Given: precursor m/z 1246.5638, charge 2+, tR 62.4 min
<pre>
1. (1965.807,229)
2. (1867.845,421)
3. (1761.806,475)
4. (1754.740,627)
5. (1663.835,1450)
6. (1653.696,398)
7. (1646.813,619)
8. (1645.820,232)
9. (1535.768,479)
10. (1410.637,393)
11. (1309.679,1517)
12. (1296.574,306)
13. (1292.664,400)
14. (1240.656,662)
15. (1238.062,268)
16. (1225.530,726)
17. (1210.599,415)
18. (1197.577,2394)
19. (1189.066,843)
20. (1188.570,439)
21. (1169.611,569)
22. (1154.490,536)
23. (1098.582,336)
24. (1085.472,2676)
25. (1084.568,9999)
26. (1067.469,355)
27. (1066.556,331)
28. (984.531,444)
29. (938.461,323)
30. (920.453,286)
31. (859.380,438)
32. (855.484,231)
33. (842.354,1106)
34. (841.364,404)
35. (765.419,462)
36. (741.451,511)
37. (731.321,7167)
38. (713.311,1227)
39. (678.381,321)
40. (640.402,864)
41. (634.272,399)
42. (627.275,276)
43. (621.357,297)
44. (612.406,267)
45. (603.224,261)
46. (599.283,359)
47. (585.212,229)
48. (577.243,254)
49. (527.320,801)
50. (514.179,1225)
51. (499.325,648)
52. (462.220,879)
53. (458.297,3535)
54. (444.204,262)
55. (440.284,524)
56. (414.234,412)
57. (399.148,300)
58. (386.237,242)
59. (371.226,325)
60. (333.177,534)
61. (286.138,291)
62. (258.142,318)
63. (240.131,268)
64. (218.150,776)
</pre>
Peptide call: KEGVILTNENAAS(ph)PEQPGDEDAK
Conf.: confident
Formula: C100H163N28O44P; Precursor mass error: +0.6 ppm; Protein's organism: Mus musculus; Neutral mass: 2491.113 Da; Residues the ladder does not order: K1-E2, G3-V4, P14-E15, A22-K23
Marked peaks: 218.150 is y2, 240.131 is b2-H2O, 258.142 is b2, 286.138 is internal-EGV, 333.177 is y3, 386.237 is a4, 399.148 is internal-PGDE, 414.234 is b4, 444.204 is y4-H2O, 462.220 is y4, 499.325 is a5, 514.179 is internal-PGDED, 527.320 is b5, 577.243 is y5, 585.212 is internal-PGDEDA, 612.406 is a6, 634.272 is y6, 640.402 is b6, 713.311 is y7-H2O, 731.321 is y7, 741.451 is b7, 841.364 is y8-H2O, 842.354 is y8-NH3, 855.484 is b8, 859.380 is y8, 984.531 is b9, 1067.469 is y10-H2O, 1085.472 is y10, 1098.582 is b10, 1154.490 is y11-H3PO4, 1169.611 is b11, 1197.577 is parent-H3PO4++, 1225.530 is y12-H3PO4, 1238.062 is parent-NH3++, 1240.656 is b12, 1296.574 is y13-H3PO4, 1309.679 is b13-H3PO4, 1535.768 is b15-H3PO4, 1653.696 is y16-H3PO4, 1663.835 is b16-H3PO4, 1754.740 is y17-H3PO4, 1761.806 is b16, 1867.845 is y18-H3PO4, 1965.807 is y18

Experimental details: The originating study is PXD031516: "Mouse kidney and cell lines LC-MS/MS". The material is from Mus musculus. Recorded for this sample: genotype: wild type. Protein digestion was performed with trypsin. Method used for fragmentation: HCD.